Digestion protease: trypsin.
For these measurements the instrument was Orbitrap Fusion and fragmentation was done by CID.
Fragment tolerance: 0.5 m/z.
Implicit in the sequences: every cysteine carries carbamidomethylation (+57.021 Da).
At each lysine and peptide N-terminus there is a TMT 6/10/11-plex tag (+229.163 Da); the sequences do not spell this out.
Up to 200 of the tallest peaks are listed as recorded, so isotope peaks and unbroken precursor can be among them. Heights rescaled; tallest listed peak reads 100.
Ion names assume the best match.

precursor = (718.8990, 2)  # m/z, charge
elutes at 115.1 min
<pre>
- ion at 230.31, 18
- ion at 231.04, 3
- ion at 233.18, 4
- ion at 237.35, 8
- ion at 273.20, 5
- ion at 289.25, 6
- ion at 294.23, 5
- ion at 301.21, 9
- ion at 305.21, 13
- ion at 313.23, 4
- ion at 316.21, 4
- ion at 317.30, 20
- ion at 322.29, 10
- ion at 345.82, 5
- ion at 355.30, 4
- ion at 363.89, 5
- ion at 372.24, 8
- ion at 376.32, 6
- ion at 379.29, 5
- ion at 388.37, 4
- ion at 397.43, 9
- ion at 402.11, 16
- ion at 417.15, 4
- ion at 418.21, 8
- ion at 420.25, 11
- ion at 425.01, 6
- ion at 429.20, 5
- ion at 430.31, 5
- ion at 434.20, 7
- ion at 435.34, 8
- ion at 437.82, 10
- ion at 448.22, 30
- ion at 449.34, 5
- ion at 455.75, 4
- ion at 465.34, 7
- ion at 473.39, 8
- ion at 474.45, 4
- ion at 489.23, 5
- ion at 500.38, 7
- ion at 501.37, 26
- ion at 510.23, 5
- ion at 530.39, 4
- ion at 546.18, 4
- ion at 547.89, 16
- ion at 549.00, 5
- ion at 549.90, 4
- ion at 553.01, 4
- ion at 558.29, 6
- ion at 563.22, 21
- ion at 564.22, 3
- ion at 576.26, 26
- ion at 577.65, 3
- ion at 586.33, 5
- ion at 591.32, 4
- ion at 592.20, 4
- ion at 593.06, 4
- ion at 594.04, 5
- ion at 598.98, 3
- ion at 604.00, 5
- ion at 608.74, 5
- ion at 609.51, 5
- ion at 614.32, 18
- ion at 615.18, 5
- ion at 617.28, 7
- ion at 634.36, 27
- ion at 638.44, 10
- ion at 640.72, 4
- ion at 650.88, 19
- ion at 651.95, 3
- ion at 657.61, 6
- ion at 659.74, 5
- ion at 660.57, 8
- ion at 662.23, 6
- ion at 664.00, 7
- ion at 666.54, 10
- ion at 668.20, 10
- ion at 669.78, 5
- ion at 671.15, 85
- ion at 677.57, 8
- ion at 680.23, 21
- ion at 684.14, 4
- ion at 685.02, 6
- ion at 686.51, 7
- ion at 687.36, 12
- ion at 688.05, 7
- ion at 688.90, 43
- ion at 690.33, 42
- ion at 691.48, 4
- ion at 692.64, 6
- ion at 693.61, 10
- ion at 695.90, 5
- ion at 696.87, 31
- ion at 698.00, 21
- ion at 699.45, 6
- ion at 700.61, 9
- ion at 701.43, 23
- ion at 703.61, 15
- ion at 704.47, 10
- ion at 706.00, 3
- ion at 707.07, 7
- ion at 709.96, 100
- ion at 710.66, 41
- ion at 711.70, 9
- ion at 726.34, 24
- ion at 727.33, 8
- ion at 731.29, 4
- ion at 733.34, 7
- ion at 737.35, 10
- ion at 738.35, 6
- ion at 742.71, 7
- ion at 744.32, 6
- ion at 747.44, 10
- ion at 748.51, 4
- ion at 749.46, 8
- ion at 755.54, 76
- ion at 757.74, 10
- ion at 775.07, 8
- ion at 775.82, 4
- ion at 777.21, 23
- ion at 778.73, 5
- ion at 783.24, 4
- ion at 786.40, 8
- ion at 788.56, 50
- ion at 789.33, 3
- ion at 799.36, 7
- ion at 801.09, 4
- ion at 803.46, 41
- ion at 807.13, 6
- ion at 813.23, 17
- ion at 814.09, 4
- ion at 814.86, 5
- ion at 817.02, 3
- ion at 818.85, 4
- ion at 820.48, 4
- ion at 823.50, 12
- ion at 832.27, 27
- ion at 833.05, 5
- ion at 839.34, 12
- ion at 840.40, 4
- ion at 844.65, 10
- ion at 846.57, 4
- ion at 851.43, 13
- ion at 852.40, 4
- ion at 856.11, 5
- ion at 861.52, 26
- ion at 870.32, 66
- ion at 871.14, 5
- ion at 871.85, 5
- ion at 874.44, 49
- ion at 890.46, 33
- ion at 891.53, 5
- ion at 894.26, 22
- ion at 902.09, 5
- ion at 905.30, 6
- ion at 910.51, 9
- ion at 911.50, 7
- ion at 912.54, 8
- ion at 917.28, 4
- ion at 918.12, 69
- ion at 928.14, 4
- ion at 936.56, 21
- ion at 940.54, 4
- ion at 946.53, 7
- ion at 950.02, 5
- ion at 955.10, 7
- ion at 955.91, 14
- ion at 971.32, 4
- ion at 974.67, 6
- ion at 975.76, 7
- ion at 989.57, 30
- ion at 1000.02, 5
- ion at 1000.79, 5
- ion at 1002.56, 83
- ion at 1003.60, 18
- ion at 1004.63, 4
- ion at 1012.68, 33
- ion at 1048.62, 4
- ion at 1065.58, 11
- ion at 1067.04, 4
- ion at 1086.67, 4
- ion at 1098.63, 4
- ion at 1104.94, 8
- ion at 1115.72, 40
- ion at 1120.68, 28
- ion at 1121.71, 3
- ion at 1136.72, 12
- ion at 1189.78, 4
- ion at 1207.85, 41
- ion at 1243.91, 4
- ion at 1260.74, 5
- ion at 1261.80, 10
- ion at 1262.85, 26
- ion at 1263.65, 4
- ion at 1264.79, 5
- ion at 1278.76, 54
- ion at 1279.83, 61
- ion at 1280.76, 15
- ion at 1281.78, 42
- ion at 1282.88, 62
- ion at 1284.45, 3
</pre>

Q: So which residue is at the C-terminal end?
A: Arginine, symbol R.

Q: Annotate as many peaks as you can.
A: 709.96 p-18^2 | 1002.56 b7 | 874.44 b6 | 690.33 b4 | 803.46 b5 | 1115.72 b8 | 448.22 b2 | 989.57 y8 | 1120.68 y9 | 634.36 y5 | 576.26 b3 | 861.52 y7 | 1262.85 b9 | 563.22 y4 | 317.30 b1 | 1003.60 b7 13C | 305.21 y2-17 | 420.25 a2 | 747.44 y6 | 322.29 y2 | 435.34 y3 | 786.40 b5-17 | 289.25 a1 | 558.29 b3-18 | 430.31 b2-18 | 449.34 b2 13C | 691.48 b4 13C | 1098.63 b8-17 | 748.51 y6 13C | 1121.71 y9 13C | 564.22 y4 13C

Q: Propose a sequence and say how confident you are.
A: SMQNLAQIFR (confidence 0.99)

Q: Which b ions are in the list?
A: b1, b2, b3, b4, b5, b6, b7, b8 and b9.

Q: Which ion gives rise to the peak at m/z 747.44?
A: The ion y6 accounts for m/z 747.44: the last 6 residues (LAQIFR), charge 1+.

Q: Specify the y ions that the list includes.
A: y2, y3, y4, y5, y6, y7, y8 and y9.

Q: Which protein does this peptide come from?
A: Syntaxin 16 (PAPYR_8240, A0ABQ8UCJ2), residues 528 to 537.